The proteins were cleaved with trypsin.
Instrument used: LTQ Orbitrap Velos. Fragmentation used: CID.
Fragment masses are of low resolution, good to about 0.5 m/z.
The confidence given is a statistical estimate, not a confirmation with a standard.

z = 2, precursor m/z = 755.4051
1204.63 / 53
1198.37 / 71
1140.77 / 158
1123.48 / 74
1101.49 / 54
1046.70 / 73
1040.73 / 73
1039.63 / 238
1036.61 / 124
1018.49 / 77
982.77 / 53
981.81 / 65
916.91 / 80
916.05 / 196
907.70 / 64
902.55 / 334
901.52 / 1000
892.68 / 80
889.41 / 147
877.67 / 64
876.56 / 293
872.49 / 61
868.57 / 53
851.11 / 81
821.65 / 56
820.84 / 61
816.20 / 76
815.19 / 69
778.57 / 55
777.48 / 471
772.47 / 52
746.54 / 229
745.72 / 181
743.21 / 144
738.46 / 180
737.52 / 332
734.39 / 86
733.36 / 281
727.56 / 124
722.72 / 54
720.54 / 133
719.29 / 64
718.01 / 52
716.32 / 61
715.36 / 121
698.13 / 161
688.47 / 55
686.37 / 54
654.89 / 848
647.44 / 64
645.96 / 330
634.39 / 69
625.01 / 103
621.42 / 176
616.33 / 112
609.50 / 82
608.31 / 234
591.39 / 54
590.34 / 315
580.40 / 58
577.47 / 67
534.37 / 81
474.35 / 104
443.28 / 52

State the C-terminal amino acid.
That is arginine (R).

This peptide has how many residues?
Length: 14 residues.

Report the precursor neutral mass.
That works out to 1508.796 Da: (m/z − 1.00728) × 2.

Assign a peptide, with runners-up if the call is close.
SNPATYVGVFSVIR
Probability correct: 0.99
Not ruled out: none in contention

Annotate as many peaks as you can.
443.28,a5
474.35,y4
616.33,b6-H2O
621.42,y5
634.39,b6
645.96,y12-H2O^2
654.89,y12^2
715.36,b7-H2O
720.54,y6
733.36,b7
734.39,b7 M+1
746.54,precursor-H2O^2
772.47,b8-H2O
777.48,y7
778.57,y7 M+1
872.49,b9-NH3
876.56,y8
877.67,y8 M+1
889.41,b9
1018.49,b10-H2O
1036.61,b10
1039.63,y9
1040.73,y9 M+1
1123.48,b11
1140.77,y10
1204.63,b12-H2O

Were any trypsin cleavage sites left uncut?
No, none.

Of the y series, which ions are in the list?
y4, y5, y6, y7, y8, y9, y10 and y12.